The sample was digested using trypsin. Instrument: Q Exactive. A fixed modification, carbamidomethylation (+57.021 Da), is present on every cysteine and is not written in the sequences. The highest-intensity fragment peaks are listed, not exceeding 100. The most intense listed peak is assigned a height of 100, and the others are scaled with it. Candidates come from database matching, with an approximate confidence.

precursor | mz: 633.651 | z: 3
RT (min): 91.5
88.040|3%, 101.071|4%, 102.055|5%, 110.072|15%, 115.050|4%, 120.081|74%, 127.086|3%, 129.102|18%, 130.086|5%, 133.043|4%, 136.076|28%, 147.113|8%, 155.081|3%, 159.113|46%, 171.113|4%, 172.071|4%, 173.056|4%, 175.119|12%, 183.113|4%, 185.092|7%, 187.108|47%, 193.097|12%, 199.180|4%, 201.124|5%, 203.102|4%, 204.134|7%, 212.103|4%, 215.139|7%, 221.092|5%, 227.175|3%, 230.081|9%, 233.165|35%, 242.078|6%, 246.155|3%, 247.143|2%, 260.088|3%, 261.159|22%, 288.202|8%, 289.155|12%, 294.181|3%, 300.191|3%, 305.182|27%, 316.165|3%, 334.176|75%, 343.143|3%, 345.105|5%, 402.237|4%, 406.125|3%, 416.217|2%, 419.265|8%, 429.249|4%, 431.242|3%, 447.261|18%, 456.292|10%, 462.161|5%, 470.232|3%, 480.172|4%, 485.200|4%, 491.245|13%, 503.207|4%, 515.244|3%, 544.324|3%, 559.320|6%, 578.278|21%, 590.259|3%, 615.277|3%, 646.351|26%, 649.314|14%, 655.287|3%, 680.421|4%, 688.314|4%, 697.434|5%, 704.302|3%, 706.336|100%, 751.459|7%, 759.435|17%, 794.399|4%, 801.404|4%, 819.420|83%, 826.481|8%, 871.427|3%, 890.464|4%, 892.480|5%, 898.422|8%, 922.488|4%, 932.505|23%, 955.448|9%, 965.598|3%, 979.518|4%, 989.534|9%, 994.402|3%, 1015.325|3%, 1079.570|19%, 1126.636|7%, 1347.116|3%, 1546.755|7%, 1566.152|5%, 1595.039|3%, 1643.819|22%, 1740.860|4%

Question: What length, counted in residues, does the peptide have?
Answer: 17 residues.

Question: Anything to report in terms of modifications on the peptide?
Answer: No modifications to list.

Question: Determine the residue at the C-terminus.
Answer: Arginine (R).

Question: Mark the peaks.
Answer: 120.081 -> imm F, 136.076 -> imm Y, 1643.819 -> y14, 110.072 -> imm H, 175.119 -> y1, 456.292 -> y4, 989.534 -> y8, 826.481 -> y7, 1546.755 -> y13, 697.434 -> y6, 102.055 -> imm E, 101.071 -> imm Q, 680.421 -> y6-NH3, 1740.860 -> y15, 246.155 -> y2

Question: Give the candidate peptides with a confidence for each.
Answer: TGPPGFSEHYELQPLAR (0.99)
Probable co-eluting peptide: SVFILGASGETGK/2 at m/z 633.34, with 147.113 -> y1, 187.108 -> b2, 204.134 -> y2, 305.182 -> y3, 334.176 -> b3, 447.261 -> b4, 491.245 -> y5, 578.278 -> y6, 649.314 -> y7, 706.336 -> y8, 819.420 -> y9, 932.505 -> y10, 1079.570 -> y11